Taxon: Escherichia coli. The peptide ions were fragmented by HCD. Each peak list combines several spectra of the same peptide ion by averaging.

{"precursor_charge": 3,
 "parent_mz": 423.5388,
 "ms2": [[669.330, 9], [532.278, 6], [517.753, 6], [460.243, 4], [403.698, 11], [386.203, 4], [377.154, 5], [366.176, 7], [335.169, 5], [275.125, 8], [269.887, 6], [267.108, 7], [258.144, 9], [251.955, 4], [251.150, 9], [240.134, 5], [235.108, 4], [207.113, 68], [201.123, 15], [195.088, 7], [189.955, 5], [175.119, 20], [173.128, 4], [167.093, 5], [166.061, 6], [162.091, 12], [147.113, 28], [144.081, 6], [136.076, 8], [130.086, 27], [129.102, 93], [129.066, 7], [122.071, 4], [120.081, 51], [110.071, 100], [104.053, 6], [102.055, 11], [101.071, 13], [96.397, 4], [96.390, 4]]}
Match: SFDIHHEQQK, very strong
PTMs: none | Monoisotopic mass: 1267.5945 Da | Cleavages seen: 5 of 9 | Residues whose order the peaks leave open: S1-F2, H6-Q9
Fragment annotation: imm(Q) = 101.071, imm(E) = 102.055, imm(H) = 110.071, imm(F) = 120.081, y1-H2O = 129.102, y1-NH3 = 130.086, y1 = 147.113, a2 = 207.113, b2 = 235.108, int IH = 251.150, y2-NH3 = 258.144, int HE = 267.108, int HH = 275.125, y5^2 = 335.169, int DIH = 366.176, y3-NH3 = 386.203, y6^2 = 403.698, y7^2 = 460.243, y8^2 = 517.753, y5 = 669.330